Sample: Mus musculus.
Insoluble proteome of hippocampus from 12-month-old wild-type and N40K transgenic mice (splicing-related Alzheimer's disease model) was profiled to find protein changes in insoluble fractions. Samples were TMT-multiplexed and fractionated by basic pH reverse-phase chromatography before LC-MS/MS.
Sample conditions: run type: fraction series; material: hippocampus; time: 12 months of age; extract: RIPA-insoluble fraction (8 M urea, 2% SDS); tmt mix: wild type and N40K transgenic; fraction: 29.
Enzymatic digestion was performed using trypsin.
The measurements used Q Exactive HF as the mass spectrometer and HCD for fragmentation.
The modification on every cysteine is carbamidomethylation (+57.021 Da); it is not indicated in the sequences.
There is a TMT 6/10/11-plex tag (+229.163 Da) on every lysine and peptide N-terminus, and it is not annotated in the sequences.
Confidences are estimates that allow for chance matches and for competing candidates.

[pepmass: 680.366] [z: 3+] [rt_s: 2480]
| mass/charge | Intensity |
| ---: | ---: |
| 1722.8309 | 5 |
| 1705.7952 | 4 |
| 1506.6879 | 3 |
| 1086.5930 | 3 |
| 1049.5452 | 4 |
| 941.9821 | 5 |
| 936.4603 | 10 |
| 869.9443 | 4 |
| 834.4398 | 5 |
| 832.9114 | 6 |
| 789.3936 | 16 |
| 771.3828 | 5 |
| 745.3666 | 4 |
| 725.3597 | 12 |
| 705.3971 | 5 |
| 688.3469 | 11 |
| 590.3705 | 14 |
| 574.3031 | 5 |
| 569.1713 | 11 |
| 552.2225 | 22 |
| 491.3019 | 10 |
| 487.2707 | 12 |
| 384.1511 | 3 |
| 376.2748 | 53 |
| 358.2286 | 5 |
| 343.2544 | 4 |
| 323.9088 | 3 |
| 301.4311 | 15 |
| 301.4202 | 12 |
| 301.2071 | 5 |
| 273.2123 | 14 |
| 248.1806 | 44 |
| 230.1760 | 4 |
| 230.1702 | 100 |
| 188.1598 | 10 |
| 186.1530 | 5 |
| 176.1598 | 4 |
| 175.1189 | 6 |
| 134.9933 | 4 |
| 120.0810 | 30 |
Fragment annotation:
y_1 +K 376.2748
y_2 +D 491.3019
y_3 +V 590.3705
y_4 +D 705.3971
y_5 +E 834.4398
y_13++ 869.9443
b_1 +A 301.2071
b_2 +G 358.2286
b_3 +E 487.2707
b_4 +S 574.3031
b_5 +N 688.3469
b_6 +T 789.3936
b_7 +F 936.4603
b_8 +I 1049.5452
b_11++ +RED 725.3597
y_7-NH3 1086.5930
y_12-NH3++ 832.9114
b_6-H2O 771.3828
a_1 273.2123
imm. F 120.0810
intact tag 230.1702
Leading candidate: AGESNTFIREDVDK - 99%
Mods: only the fixed ones
Molecular formula: C82[13C]8H145N21[15N]2O30
Calculated mass: 2038.0737 Da
Stretches of unproven order: none